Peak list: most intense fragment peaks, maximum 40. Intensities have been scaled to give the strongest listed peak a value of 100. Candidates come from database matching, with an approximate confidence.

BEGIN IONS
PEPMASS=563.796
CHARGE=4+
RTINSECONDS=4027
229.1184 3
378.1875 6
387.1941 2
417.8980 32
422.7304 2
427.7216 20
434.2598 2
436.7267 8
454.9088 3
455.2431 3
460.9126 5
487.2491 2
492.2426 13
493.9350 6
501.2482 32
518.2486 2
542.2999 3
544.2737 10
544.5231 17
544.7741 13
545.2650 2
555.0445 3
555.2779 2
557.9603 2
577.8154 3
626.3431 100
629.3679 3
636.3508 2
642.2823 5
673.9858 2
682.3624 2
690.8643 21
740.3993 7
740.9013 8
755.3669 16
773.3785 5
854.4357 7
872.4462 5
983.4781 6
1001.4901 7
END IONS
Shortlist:
1. ESSREALVEPASESPRPALAR (highly likely)
Molecular formula: C94H158N30O34
Calculated monoisotopic mass: 2251.1557 Da
Share of listed intensity explained: 82%
Backbone bonds with an ion: 6 of 20
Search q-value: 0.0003
Protein: Na(+)/H(+) exchange regulatory cofactor NHE-RF1 (Nherf1, P70441)
Organism: Mus musculus
Neutral mass: 2251.155 Da
Peak identities:
  626.3431 y12²⁺
  417.8980 y12³⁺
  501.2482 b9²⁺
  690.8643 y13²⁺
  427.7216 b8-H2O²⁺
  755.3669 b7-H2O
  492.2426 b9-H2O²⁺
  436.7267 b8²⁺
  740.9013 y14²⁺ isotope
  740.3993 y14²⁺
  854.4357 b8-H2O
  1001.4901 b9
  493.9350 y14³⁺
  378.1875 b7-H2O²⁺
  983.4781 b9-H2O
  460.9126 y13³⁺
  773.3785 b7
  642.2823 b6-H2O
  872.4462 b8
  542.2999 y10²⁺
  229.1184 internal-VE
  577.8154 y11²⁺
  387.1941 b7²⁺
  434.2598 y8²⁺

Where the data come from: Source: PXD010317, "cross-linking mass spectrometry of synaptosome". Sample organism: Mus musculus. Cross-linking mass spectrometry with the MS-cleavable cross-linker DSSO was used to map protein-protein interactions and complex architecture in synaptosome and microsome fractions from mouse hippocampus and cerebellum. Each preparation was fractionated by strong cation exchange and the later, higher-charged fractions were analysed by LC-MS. Recorded for this sample: run type: fraction series; strain: C57BL/6; material: hippocampus; extract: synaptosome fraction; treatment: DSSO cross-linking; fraction: SCX fraction 18. Digest: trypsin. MS2 spectra: CID, acquired on LTQ Orbitrap Elite.